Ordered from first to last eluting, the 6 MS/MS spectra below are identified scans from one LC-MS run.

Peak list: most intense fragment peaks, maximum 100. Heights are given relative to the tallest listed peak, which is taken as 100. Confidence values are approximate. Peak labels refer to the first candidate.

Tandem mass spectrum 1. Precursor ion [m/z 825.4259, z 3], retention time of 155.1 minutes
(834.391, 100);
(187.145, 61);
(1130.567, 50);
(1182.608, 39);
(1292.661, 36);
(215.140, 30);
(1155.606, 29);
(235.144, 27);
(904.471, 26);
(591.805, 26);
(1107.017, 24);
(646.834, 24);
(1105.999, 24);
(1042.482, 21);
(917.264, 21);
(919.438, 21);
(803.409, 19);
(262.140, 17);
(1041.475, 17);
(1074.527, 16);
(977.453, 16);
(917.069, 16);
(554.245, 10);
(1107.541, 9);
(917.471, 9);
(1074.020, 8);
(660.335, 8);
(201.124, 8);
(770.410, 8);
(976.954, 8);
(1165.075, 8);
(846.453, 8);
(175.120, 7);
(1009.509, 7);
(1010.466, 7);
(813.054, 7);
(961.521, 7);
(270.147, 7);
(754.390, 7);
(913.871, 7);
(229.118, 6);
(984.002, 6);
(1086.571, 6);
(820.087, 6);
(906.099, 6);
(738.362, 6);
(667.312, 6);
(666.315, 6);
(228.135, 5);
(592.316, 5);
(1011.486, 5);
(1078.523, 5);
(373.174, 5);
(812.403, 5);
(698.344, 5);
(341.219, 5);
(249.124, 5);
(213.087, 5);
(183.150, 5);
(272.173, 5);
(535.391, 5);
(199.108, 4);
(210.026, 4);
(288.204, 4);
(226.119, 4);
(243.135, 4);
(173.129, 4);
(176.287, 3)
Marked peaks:
- 173.129: internal SL-28
- 187.145: a2
- 201.124: internal SL
- 215.140: b2
- 243.135: internal LE
- 262.140: y2
- 373.174: y3-18
- 554.245: y4
- 591.805: y10(2+)
- 646.834: b11(2+)
- 660.335: y11(2+)
- 738.362: y6
- 803.409: b14-18(2+)
- 812.403: b14(2+)
- 904.471: b16(2+)
- 1009.509: y17(2+)
- 1074.020: y18(2+)
- 1074.527: y18(2+)+i
- 1130.567: y19(2+)
- 1155.606: b10
- 1182.608: y10
- 1292.661: b11
Likeliest peptide: TILEDENRLAHPFSLAIYEDK (firm, 99%)
Monoisotopic mass: 2473.2489 Da; Matched intensity: 47%; Protein: Low-density lipoprotein receptor (Ldlr, P35951); Residues: 597-617; Residues whose order the peaks leave open: T1-I2, D5-A10, P12-S14, Y18-E19, D20-K21

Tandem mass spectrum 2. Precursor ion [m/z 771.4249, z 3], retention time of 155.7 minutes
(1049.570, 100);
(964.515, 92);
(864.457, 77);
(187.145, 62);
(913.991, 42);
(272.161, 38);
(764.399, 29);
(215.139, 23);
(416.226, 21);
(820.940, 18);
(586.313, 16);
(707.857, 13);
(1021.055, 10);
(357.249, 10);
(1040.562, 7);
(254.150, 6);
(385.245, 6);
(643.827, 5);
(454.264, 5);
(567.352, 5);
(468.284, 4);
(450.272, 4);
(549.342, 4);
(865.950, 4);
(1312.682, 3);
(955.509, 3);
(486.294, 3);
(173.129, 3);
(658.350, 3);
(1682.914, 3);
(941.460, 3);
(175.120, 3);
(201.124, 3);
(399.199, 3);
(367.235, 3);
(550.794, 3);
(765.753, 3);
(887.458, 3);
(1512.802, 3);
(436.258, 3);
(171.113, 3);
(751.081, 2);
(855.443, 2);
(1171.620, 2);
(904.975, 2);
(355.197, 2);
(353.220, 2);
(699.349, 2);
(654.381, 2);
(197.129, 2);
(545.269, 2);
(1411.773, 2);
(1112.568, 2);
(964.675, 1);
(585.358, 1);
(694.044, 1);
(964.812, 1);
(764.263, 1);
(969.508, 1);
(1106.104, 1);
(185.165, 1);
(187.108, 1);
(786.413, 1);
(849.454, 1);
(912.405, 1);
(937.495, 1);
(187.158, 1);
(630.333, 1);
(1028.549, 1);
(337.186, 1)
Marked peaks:
- 171.113: internal LG
- 173.129: internal TV-28
- 175.120: y1
- 187.108: internal VS
- 187.145: a2
- 197.129: b2-18
- 201.124: internal TV
- 215.139: b2
- 254.150: b3-18
- 272.161: b3
- 357.249: a4
- 367.235: b4-18
- 385.245: b4
- 399.199: y4-17
- 416.226: y4
- 468.284: b5-18
- 486.294: b5
- 545.269: y5
- 550.794: y10(2+)
- 567.352: b6-18
- 585.358: b6
- 586.313: y11(2+)
- 643.827: y12(2+)
- 654.381: b7-18
- 658.350: y6
- 699.349: y13-17(2+)
- 707.857: y13(2+)
- 764.399: y14(2+)
- 765.753: p-17(3+)
- 786.413: y7
- 820.940: y15(2+)
- 864.457: y16(2+)
- 887.458: y8
- 913.991: y17(2+)
- 955.509: y18-18(2+)
- 964.515: y18(2+)
- 1021.055: y19(2+)
- 1040.562: y20-18(2+)
- 1049.570: y20(2+)
- 1106.104: y21(2+)
- 1171.620: y11
Likeliest peptide: TLGLTVSLIQDAGRTQIEPGSR (firm, 99%)
Monoisotopic mass: 2311.2496 Da; Matched intensity: 91%; Protein: Peptidyl-tRNA hydrolase 2, mitochondrial (Ptrh2, Q8R2Y8); Residues: 137-158; Residues whose order the peaks leave open: G13-R14, P19-S21

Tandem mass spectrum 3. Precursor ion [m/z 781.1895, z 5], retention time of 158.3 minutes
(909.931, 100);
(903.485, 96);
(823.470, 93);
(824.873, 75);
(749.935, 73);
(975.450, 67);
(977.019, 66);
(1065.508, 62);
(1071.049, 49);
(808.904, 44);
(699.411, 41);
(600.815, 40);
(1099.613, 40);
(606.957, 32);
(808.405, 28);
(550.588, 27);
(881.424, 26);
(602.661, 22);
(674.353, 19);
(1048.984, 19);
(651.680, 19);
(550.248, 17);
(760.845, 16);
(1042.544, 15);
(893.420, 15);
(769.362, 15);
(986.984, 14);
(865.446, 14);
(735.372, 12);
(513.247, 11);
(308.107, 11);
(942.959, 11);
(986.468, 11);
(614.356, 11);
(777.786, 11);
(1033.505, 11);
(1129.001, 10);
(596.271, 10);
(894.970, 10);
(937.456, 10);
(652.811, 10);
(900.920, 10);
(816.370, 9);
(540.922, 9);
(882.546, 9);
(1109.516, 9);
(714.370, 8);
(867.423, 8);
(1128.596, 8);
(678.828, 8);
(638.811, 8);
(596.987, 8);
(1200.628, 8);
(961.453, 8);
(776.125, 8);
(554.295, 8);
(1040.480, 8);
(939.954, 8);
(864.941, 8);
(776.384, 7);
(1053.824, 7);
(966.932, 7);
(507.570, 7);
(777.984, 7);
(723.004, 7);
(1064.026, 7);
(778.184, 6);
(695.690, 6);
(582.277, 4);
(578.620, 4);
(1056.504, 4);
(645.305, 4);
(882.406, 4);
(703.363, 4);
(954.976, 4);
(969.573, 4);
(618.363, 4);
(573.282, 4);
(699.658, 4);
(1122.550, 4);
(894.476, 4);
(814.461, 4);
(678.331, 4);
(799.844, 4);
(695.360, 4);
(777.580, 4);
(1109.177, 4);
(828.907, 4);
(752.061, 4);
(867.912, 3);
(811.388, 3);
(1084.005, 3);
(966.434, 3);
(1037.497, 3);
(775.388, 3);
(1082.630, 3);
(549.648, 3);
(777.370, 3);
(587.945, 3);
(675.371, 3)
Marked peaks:
- 308.107: internal FC[Carbamidomethyl]
- 507.570: b13(3+)
- 550.248: b14(3+)
- 587.945: b15(3+)
- 596.271: b10(2+)
- 602.661: y15(3+)
- 606.957: b16(3+)
- 614.356: y10(2+)
- 651.680: y16(3+)
- 652.811: b11(2+)
- 695.360: y17(3+)
- 695.690: y17(3+)+i
- 699.411: y12(2+)
- 699.658: b18(3+)
- 714.370: y18(3+)
- 749.935: y13(2+)
- 752.061: y19(3+)
- 760.845: b13(2+)
- 777.580: p-18(5+)
- 777.786: p-17(5+)
- 777.984: p-17(5+)+i
- 778.184: p-17(5+)+2i
- 814.461: y14-18(2+)
- 816.370: b14-17(2+)
- 823.470: y14(2+)
- 824.873: b14(2+)
- 881.424: b15(2+)
- 894.476: y15-18(2+)
- 894.970: y15-17(2+)
- 900.920: b16-18(2+)
- 903.485: y15(2+)
- 909.931: b16(2+)
- 966.932: b17-17(2+)
- 975.450: b17(2+)
- 977.019: y16(2+)
- 1040.480: b18-17(2+)
- 1042.544: y17(2+)
- 1048.984: b18(2+)
- 1071.049: y18(2+)
- 1099.613: y9
- 1129.001: b19(2+)
Likeliest peptide: KEGSSHNWQHITDQIGMFC[Carbamidomethyl]FTGLKPEQVERLTK (good, 90%)
Monoisotopic mass: 3900.9040 Da; Matched intensity: 64%; Protein: Aspartate aminotransferase, mitochondrial (Got2, P05202); Residues: 364-396; Residues whose order the peaks leave open: K1-H10, T12-D13, G22-L23, P25-K33

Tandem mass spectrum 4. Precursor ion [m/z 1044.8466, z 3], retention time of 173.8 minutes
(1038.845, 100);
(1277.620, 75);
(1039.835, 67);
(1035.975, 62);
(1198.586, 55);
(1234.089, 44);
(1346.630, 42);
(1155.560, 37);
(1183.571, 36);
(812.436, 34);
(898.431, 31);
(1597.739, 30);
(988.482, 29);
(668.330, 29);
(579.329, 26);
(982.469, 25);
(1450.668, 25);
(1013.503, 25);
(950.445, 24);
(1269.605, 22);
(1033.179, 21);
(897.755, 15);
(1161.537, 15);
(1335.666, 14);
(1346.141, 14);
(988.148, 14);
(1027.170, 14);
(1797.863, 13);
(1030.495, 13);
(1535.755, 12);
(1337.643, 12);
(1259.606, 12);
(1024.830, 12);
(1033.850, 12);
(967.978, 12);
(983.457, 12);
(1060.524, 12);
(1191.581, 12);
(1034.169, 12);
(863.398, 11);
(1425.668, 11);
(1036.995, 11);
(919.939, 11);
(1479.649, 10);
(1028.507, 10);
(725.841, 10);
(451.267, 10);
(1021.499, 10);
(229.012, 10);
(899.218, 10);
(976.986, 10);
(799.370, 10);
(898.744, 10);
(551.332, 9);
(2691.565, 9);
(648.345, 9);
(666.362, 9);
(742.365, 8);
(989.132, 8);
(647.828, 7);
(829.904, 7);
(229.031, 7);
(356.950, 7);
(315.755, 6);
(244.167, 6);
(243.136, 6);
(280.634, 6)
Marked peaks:
- 243.136: internal EL
- 451.267: y3
- 551.332: a6
- 579.329: b6
- 647.828: b13(2+)
- 648.345: b7-18
- 666.362: b7
- 668.330: y11(2+)
- 725.841: y12(2+)
- 799.370: y13(2+)
- 812.436: y6
- 863.398: y14(2+)
- 919.939: y15(2+)
- 950.445: y25(3+)
- 967.978: b18(2+)
- 988.148: y26(3+)
- 988.482: y26(3+)+i
- 1013.503: y8
- 1038.845: p-18(3+)
- 1060.524: b20(2+)
- 1183.571: y20(2+)
- 1198.586: y10
- 1234.089: y21(2+)
- 1277.620: y22(2+)
- 1335.666: y11
- 1337.643: y23-17(2+)
- 1346.141: y23(2+)
- 1450.668: y12
- 1597.739: y13
- 1797.863: b17
Likeliest peptide: GLLGTHSTGPMELLQFDHGQSNPTYYIR (good, 90%)
Monoisotopic mass: 3131.5135 Da; Matched intensity: 54%; Protein: Acyl-CoA dehydrogenase family member 10 (Acad10, Q8K370); Residues: 276-303; Residues whose order the peaks leave open: G1-L2, G4-T5, G9-L13, G19-Q20, S21-N22, P23-Y25, Y26-R28

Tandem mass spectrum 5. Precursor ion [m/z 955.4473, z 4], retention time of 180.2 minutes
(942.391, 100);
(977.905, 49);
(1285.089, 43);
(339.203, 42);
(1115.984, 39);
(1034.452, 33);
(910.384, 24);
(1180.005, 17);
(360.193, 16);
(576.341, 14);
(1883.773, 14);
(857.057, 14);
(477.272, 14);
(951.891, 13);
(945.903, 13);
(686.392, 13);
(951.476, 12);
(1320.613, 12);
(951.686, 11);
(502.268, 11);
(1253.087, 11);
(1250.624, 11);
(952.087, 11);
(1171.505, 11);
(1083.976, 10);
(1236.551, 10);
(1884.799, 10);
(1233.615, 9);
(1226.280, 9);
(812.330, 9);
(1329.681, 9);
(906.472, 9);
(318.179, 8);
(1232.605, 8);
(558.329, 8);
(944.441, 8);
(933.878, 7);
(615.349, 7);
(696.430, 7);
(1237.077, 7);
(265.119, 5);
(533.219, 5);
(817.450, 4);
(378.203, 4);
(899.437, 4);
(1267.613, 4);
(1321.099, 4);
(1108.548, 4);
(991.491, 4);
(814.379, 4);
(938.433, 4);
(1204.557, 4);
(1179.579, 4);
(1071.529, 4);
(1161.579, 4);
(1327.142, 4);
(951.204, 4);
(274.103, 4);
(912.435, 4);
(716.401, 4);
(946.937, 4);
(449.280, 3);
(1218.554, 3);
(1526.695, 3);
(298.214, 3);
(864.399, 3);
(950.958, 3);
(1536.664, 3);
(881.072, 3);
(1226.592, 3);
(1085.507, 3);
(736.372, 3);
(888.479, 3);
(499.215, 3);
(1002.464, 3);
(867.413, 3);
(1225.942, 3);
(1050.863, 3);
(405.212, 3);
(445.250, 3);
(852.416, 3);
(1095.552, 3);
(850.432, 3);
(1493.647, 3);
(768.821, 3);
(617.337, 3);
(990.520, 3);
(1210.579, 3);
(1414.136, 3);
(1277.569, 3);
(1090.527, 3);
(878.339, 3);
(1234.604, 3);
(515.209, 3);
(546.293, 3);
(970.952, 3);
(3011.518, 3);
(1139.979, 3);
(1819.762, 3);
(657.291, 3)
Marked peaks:
- 265.119: b2
- 274.103: internal ASD
- 318.179: y3
- 339.203: internal PLQ
- 360.193: b3-18
- 378.203: b3
- 405.212: internal LQY
- 449.280: a4
- 477.272: b4
- 502.268: internal PLQY
- 558.329: b5-18
- 576.341: b5
- 615.349: internal PLQYL
- 686.392: internal PLQYLA
- 716.401: b7-18
- 736.372: y6
- 768.821: y13(2+)
- 812.330: y14(2+)
- 817.450: b8-18
- 857.057: y22(3+)
- 888.479: b9-18
- 899.437: y7
- 933.878: y16-17(2+)
- 942.391: y16(2+)
- 950.958: p-18(4+)
- 951.204: p-17(4+)
- 977.905: y17(2+)
- 1034.452: y18(2+)
- 1085.507: y9
- 1090.527: b11-18
- 1108.548: b11
- 1115.984: y19(2+)
- 1161.579: b12-18
- 1171.505: y20-17(2+)
- 1179.579: b12
- 1180.005: y20(2+)
- 1204.557: y21-64(2+)
- 1232.605: b13-18
- 1233.615: b13-18+i
- 1236.551: y21(2+)
- 1250.624: b13
- 1253.087: y22-64(2+)
- 1285.089: y22(2+)
- 1320.613: y23(2+)
- 1329.681: b14-18
- 1883.773: y16
Likeliest peptide: YTIVVSATASDAAPLQYLAPYSGC[Carbamidomethyl]SM[Oxidation]GEYFRDNGK (firm, 99%)
Monoisotopic mass: 3817.7604 Da; Matched intensity: 69%; Protein: ATP synthase F(1) complex subunit alpha, mitochondrial (Atp5f1a, Q03265); Residues: 271-305; Residues whose order the peaks leave open: Y1-T2, S6-D11, P20-Y21, G23-M26, G27-E28, F30-D32, N33-K35

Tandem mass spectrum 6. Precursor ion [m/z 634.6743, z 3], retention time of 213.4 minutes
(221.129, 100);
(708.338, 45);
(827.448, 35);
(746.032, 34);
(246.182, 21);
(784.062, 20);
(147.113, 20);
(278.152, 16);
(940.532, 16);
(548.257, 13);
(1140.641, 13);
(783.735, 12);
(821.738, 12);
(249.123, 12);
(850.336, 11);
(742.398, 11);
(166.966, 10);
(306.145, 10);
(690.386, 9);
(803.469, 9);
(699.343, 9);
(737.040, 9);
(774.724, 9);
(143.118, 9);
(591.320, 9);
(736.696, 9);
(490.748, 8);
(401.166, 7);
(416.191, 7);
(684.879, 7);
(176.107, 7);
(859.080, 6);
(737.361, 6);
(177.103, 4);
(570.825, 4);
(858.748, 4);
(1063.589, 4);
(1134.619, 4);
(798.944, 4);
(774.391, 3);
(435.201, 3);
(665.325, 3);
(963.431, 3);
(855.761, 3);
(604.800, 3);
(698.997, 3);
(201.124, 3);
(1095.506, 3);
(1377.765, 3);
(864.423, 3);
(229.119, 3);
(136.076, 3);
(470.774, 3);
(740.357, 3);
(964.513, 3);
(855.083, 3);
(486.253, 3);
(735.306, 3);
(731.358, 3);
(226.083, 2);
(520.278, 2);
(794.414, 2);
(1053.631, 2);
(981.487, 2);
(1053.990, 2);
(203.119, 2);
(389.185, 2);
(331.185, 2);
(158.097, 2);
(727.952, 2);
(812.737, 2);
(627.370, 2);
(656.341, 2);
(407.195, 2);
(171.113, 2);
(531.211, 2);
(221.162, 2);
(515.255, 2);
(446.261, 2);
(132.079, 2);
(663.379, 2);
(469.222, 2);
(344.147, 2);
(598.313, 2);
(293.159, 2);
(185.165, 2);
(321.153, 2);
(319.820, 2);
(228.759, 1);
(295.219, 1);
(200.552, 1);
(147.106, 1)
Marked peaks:
- 143.118: internal GL-28
- 147.113: y1
- 171.113: internal GL
- 201.124: internal IS
- 221.129: a2
- 229.119: internal LD
- 249.123: b2
- 278.152: y2
- 306.145: b3
- 344.147: internal LDD
- 389.185: y3-18
- 401.166: internal GLDD
- 407.195: y3
- 470.774: y8(2+)
- 520.278: y4
- 570.825: y10(2+)
- 591.320: y5
- 627.370: y11(2+)
- 656.341: b12(2+)
- 684.879: y12(2+)
- 690.386: y6
- 742.398: y13(2+)
- 798.944: y14(2+)
- 803.469: y7
- 827.448: y15(2+)
- 940.532: y8
- 1053.631: y9
- 1140.641: y10
Likeliest peptide: TFGLDDISLHLVALEMK (firm, 99%)
Monoisotopic mass: 1900.9968 Da; Matched intensity: 47%; Protein: Immunity-related GTPase family M protein 2 (Irgm2, A0A140LIF8); Residues: 298-314; Residues whose order the peaks leave open: T1-F2

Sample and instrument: Sample source (organism): Mus musculus. Experimental condition: material: primary hepatocytes; genotype: liver-specific Cluh knockout. Cleaved with trypsin. The spectra come from Q Exactive, and fragmentation was by HCD.